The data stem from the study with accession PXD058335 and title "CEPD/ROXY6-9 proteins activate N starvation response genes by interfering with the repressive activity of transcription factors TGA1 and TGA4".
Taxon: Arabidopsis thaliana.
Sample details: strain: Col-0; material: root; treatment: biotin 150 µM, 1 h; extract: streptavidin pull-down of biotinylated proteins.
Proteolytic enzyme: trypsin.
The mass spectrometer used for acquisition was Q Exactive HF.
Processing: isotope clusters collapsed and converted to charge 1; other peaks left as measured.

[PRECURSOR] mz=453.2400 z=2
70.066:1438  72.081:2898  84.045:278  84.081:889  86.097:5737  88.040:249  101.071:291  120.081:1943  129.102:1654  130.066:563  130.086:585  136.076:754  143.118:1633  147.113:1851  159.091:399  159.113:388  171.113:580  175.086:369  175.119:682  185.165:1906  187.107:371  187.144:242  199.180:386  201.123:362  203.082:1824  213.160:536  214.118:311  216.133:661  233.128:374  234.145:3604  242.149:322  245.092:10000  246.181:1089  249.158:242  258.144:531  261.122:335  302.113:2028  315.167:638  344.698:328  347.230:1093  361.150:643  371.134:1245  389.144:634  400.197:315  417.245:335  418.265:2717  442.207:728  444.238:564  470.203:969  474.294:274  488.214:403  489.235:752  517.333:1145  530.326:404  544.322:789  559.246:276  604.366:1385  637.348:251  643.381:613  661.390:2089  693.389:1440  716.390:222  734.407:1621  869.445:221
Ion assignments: y1+ 147.113 | y2+ 234.145 | y3+ 347.230 | y4+ 418.265 | y5+ 517.333 | y6+ 604.366 | y7+ 661.390 | b2+ 245.092 | b3+ 302.113 | b4+ 389.144 | b5+ 488.214 | b6+ 559.246 | y1-H2O+ 129.102 | y1-NH3+ 130.086 | y2-H2O+ 216.133 | y4-NH3++ 201.123 | y7-H2O+ 643.381 | b4-H2O+ 371.134 | b5-H2O+ 470.203 | a4+ 361.150 | p-H2O++ 444.238 | int(VA-CO) 143.118 | int(SV-CO) 159.113 | int(VA) 171.113 | int(SV) 187.107 | int(SVA) 258.144 | int(GSVA) 315.167 | Imm-V 72.081 | Imm-K-NH3 84.081 | Imm-L/I 86.097 | Imm-F 120.081
Proposed peptides: {"FN[Ammonia-loss]GSVAISK": 0.75}
Observed mass: 904.465 Da